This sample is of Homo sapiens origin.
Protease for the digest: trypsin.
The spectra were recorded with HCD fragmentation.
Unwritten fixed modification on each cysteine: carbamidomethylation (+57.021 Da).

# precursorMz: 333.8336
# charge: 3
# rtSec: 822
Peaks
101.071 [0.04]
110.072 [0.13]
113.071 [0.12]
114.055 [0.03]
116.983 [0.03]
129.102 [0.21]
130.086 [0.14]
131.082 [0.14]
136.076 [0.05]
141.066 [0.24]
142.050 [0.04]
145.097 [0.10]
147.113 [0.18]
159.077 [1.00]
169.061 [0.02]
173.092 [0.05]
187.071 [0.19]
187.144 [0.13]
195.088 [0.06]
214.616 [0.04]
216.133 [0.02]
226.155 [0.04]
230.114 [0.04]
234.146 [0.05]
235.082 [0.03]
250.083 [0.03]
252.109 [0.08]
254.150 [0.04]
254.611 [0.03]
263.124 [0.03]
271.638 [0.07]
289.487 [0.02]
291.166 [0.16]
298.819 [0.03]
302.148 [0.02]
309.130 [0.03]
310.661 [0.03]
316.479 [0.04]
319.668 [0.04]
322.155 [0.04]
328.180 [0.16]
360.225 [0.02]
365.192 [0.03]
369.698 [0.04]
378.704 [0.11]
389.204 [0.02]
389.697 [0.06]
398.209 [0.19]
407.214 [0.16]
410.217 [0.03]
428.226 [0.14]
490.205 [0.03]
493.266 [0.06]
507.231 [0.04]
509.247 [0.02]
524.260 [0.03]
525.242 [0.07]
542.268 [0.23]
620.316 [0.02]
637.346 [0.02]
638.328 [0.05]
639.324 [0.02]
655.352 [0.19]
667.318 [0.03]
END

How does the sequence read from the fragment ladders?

For the precursor at m/z 333.8336 in charge state 3+, the neutral mass is 998.479 Da.

y series, read from the C-terminus, beginning at water plus a proton (19.018):
y1 147.113: +128.095 = K
y2 234.146: +87.033 = S
y3 291.166: +57.020 = G
y4 428.226: +137.060 = H
y5 542.268: +114.042 = N
y6 655.352: +113.084 = L/I
Last y ion to whole peptide (MH+): 344.13 = a gap, left open

From these steps alone: [gap 344.13]LNHGSK. I and L are not distinguished.

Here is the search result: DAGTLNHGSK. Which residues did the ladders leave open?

DAGT weighs 344.133, for the gap of 344.13.
Its calculated mass is 998.478 Da, and the precursor gives 998.479.

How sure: 99%
Matched peaks:
147.113 y1
234.146 y2
291.166 y3
428.226 y4
214.616 y4++
542.268 y5
271.638 y5++
655.352 y6
328.180 y6++
378.704 y7++
407.214 y8++
187.071 b2
129.102 y1-H2O
130.086 y1-NH3
216.133 y2-H2O
410.217 y4-H2O
524.260 y5-H2O
525.242 y5-NH3
263.124 y5-NH3++
637.346 y6-H2O
638.328 y6-NH3
319.668 y6-NH3++
369.698 y7-H2O++
398.209 y8-H2O++
169.061 b2-H2O
159.077 a2
195.088 int(HG)
230.114 int(AGT)
252.109 int(NH)
309.130 int(NHG)
365.192 int(LNH)
110.072 Imm-H